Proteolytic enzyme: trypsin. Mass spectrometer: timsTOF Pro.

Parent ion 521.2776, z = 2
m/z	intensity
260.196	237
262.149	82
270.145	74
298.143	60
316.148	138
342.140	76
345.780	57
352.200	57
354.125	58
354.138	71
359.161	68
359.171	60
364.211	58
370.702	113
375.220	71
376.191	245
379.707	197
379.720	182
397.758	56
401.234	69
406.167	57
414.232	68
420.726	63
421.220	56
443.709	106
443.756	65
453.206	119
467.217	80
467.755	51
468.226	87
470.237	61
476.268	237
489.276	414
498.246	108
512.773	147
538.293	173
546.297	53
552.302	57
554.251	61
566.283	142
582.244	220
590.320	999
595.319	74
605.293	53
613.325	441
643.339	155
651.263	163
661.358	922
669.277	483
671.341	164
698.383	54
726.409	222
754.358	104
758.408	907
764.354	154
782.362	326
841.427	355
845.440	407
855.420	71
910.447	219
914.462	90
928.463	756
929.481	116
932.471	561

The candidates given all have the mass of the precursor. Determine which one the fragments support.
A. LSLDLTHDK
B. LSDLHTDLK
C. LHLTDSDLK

B: LSDLHTDLK.

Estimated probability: 99%
Peak annotations:
- y2, 260.20
- y3, 375.22
- y4, 476.27
- y5, 613.33
- y6, 726.41
- y7, 841.43
- y7 2+, 421.22
- y8, 928.46
- b3, 316.15
- b5, 566.28
- b7, 782.36
- y5-H2O, 595.32
- y8-H2O, 910.45
- b7-H2O, 764.35
- a5, 538.29
- precursor-NH3 2+, 512.77
- HTD internal, 354.14
- SDLH internal, 453.21
- DLHT internal, 467.22